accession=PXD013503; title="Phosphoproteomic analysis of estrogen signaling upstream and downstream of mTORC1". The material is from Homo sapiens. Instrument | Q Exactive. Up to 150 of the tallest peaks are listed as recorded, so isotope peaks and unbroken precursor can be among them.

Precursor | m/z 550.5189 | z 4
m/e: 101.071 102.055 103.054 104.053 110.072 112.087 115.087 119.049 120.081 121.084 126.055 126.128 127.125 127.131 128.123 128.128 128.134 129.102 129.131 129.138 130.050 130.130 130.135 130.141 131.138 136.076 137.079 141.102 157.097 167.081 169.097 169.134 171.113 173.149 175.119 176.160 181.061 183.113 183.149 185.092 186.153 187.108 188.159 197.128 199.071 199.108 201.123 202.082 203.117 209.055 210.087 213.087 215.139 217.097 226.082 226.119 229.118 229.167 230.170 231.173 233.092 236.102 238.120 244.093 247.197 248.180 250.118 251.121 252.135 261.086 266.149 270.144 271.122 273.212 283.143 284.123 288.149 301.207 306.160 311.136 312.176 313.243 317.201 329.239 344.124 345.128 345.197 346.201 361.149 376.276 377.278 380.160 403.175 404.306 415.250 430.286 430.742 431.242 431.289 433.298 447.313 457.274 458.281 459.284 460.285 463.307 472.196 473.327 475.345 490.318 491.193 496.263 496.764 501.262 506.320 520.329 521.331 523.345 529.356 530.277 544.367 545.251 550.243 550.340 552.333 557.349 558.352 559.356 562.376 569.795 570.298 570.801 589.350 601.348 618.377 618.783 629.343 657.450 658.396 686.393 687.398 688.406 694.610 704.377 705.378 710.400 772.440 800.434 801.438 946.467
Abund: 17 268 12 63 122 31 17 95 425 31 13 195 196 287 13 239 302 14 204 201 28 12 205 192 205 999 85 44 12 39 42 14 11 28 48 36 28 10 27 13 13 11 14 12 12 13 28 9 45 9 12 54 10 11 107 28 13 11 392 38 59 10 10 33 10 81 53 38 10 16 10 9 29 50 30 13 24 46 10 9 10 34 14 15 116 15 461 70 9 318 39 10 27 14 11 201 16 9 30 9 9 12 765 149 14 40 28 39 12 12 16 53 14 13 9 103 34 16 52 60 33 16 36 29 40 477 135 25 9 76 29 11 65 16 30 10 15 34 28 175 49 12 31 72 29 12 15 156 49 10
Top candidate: (+229.16)-DIVENYFMRDS(+79.97)GSK(+229.16)
Reliability: confident
Bonds covered: 10 of 13
From protein: Transcription intermediary factor 1-beta (TRIM28, Q13263)
Location: 128-141
Species: Homo sapiens
Precursor neutral mass: 2198.046 Da
Order not shown by the fragments: M8-S11
Identified fragments: 102.055 imm E; 104.053 imm M; 112.087 imm R-NH3; 120.081 imm F; 121.084 imm F M+1; 126.128 reporter; 127.125 reporter; 127.131 reporter; 128.123 reporter; 128.128 reporter; 128.134 reporter; 129.131 reporter; 129.138 reporter; 130.130 reporter; 130.135 reporter; 130.141 reporter; 131.138 reporter; 136.076 imm Y; 137.079 imm Y M+1; 201.123 internal VE-CO; 226.082 internal EN-H2O; 229.118 internal VE; 230.170 whole tag; 231.173 whole tag M+1; 244.093 internal EN; 283.143 internal YF-CO; 288.149 internal MR; 311.136 internal YF; 317.201 a1+; 345.197 b1+; 346.201 b1+ M+1; 376.276 y1+; 377.278 y1+ M+1; 403.175 internal MRD; 430.286 a2+; 430.742 y6-H3PO4++; 431.242 y6-H3PO4++ M+1; 431.289 a2+ M+1; 458.281 b2+; 459.284 b2+ M+1; 460.285 b2+ M+2; 463.307 y2+; 496.263 y7-H3PO4++; 496.764 y7-H3PO4++ M+1; 520.329 y3+; 521.331 y3+ M+1; 529.356 a3+; 545.251 y7++; 550.243 internal FMRD; 557.349 b3+; 558.352 b3+ M+1; 559.356 b3+ M+2; 569.795 y8-H3PO4++; 570.298 y8-H3PO4++ M+1; 570.801 y8-H3PO4++ M+2; 589.350 y4-H3PO4+; 618.783 y8++; 658.396 a4+; 686.393 b4+; 687.398 b4+ M+1; 688.406 b4+ M+2; 704.377 y5-H3PO4+; 705.378 y5-H3PO4+ M+1; 772.440 a5+; 800.434 b5+; 801.438 b5+ M+1; 946.467 b6-NH3+